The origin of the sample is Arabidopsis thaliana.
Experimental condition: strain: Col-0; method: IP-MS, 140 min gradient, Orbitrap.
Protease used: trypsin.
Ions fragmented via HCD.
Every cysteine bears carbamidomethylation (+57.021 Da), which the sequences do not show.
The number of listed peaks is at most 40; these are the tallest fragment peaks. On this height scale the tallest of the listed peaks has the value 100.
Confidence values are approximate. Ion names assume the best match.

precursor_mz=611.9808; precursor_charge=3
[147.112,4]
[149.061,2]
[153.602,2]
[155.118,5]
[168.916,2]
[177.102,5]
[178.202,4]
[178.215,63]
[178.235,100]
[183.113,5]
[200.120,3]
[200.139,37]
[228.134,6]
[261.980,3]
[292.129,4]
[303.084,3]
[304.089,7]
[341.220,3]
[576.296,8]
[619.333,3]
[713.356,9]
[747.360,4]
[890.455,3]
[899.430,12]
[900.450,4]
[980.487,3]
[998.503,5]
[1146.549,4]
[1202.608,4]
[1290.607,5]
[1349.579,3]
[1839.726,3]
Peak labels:
147.112: y1 +K
576.296: y5
713.356: y6 +H
899.430: y7 +W
998.503: y8 +V
747.360: y13^2+
228.134: b2 +NI
341.220: b3 +L
980.487: y8-H2O
200.139: a2
292.129: int(GFS)
Sequence: NILGFSGFVWHGDEKK (prob. 99%)
Chemical formula: C86H124N22O23 | Precursor error: -0.2 ppm | Cleavages seen: 7 of 15 | Peptide ends: one end was not made by the enzyme